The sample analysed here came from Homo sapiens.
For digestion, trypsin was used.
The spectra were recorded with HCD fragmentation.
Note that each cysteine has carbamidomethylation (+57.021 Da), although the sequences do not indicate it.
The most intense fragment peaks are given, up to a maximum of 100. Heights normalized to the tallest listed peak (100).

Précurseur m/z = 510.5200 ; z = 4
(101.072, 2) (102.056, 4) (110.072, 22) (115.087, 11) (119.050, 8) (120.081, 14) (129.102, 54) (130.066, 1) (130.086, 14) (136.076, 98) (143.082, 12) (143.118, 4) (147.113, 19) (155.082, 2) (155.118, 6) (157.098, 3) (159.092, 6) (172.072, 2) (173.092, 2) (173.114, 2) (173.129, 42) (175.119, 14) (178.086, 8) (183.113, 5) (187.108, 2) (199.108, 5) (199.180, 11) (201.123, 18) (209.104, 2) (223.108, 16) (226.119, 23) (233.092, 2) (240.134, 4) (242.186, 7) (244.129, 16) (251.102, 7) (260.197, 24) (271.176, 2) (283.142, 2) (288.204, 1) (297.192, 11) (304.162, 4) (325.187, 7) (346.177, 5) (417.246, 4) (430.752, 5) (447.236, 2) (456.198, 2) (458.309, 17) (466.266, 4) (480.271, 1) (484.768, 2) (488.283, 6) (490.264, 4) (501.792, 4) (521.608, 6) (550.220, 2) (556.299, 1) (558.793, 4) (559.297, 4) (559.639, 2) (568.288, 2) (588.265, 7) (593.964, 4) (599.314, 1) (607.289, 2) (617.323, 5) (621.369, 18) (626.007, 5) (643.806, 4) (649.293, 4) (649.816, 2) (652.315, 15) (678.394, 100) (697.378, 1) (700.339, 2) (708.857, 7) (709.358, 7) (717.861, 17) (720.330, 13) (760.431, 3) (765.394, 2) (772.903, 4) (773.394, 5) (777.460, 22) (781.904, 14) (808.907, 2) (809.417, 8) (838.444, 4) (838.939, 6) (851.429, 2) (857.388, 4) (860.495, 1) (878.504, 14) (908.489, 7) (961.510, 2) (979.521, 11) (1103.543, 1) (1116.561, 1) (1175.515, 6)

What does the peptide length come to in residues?
17 residues in total.

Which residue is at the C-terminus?
K, that is, lysine.

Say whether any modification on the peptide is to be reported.
None.

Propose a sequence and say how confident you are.
YSLIKGNFHAVYRDDLK
Match confidence: 90%
Other possibilities: none found

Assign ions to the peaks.
immonium H (110.072), immonium F (120.081), y1-H2O+ (129.102), y1-NH3+ (130.086), immonium Y (136.076), y1+ (147.113), a2+ (223.108), b2-H2O+ (233.092), y2-H2O+ (242.186), b2+ (251.102), y2+ (260.197), b3-H2O+ (346.177), int(KGNF) (447.236), int(GNFH) (456.198), y8++ (490.264), y13+++ (521.608), y9++ (558.793), y14+++ (559.297), b15+++ (593.964), y16+++ (626.007), y12-H2O++ (708.857), y12-H2O++ isotope (709.358), y12++ (717.861), y13-H2O++ (772.903), y13-NH3++ (773.394), y13++ (781.904), y6+ (809.417), y14++ (838.444), y14++ isotope (838.939), y7+ (908.489), y8-H2O+ (961.510), y8+ (979.521)

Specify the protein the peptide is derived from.
Protein S100-A8 (S100A8, P05109), residues 19 to 35.